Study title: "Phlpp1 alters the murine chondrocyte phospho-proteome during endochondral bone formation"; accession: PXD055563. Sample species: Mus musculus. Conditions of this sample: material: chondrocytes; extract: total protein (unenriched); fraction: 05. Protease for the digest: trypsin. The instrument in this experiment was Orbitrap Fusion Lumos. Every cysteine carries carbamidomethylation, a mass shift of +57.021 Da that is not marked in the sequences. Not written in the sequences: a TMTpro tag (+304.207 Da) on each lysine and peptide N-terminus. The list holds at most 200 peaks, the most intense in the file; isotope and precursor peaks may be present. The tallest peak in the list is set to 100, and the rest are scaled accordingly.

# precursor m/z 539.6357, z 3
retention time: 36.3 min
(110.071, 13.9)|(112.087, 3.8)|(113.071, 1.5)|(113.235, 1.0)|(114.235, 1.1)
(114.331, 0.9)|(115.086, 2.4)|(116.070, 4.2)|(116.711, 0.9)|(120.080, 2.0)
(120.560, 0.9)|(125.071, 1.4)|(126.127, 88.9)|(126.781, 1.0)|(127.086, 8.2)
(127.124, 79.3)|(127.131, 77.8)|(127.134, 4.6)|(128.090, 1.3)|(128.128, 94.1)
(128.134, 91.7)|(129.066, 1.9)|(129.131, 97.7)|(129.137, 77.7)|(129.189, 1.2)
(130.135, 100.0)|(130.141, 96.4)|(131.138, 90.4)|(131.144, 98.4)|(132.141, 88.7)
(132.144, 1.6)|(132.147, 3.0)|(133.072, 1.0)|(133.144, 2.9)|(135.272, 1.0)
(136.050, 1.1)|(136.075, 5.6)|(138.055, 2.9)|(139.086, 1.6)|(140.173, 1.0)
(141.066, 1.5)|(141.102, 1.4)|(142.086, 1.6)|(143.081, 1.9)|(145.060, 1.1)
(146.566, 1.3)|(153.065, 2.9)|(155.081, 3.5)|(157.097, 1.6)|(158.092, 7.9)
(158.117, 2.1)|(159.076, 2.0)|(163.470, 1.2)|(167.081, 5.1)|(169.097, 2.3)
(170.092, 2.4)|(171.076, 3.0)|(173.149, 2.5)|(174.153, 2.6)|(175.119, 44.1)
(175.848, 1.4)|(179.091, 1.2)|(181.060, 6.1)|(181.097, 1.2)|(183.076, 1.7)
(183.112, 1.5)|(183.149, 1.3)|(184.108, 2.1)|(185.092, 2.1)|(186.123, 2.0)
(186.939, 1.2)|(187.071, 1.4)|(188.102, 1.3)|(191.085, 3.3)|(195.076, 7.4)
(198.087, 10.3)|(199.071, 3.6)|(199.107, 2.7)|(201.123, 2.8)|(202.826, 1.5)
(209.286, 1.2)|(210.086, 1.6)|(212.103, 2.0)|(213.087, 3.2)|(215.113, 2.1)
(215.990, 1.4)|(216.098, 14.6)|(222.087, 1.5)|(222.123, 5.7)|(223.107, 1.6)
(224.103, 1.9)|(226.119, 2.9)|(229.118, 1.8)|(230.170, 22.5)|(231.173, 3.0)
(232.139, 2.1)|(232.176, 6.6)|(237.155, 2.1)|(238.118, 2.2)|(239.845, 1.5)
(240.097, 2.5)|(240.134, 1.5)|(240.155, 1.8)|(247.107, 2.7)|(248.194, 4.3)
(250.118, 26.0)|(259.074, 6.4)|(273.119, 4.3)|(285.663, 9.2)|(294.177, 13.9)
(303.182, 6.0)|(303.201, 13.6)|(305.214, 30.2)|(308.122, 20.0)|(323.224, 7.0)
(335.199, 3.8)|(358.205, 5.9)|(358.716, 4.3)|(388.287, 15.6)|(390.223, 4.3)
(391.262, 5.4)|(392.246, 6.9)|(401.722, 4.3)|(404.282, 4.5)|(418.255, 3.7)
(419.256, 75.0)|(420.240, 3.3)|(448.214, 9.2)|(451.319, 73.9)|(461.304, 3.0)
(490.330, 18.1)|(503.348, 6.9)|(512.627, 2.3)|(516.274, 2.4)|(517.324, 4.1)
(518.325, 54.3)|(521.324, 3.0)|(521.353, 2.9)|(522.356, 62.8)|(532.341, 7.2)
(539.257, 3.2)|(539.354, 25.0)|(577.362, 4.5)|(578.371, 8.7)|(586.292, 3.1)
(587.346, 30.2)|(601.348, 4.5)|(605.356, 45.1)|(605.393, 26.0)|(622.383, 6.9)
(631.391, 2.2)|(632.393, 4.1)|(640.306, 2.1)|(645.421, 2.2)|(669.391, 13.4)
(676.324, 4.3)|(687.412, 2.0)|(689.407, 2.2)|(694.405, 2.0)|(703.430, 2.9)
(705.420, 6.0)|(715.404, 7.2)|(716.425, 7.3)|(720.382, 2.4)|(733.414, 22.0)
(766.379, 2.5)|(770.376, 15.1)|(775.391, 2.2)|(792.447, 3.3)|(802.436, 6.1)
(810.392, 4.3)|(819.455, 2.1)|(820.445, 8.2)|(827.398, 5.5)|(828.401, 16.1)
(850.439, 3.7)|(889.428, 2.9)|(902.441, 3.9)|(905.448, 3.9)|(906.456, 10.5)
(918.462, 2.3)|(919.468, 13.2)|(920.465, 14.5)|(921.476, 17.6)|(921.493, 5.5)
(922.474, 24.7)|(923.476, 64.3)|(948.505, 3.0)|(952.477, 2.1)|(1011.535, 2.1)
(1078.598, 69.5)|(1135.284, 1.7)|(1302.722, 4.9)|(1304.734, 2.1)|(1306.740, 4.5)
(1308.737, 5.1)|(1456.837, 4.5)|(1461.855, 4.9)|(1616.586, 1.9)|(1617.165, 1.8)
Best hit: NVSQSQM[Oxidation]AK 0.99
Precursor mass error: +0.2 ppm; Explained intensity: 64%; Precursor neutral mass: 1615.885 Da; Residues the ladder does not order: none
Peaks accounted for: 126.13 reporter, 127.12 reporter, 127.13 reporter, 127.13 reporter, 128.13 reporter, 128.13 reporter, 129.13 reporter, 129.14 reporter, 130.14 reporter, 130.14 reporter, 131.14 reporter, 131.14 reporter, 132.14 reporter, 132.14 reporter, 132.15 reporter, 133.14 reporter, 303.20 y3-CH4SO 2+, 305.21 cleaved tag, 335.20 y3 2+, 391.26 a1, 419.26 b1, 451.32 y1, 490.33 a2, 518.33 b2, 522.36 y2, 577.36 a3, 587.35 b3-H2O, 605.36 b3, 605.39 y3-CH4SO, 669.39 y3, 705.42 a4, 715.40 b4-H2O, 733.41 b4, 792.45 a5, 802.44 b5-H2O, 820.45 b5, 948.51 b6
Likely co-fragmented peptide: VVEASDR [z=2] - 175.12 y1, 448.21 y4, 503.35 b2, 632.39 b3, 676.32 y6, 703.43 b4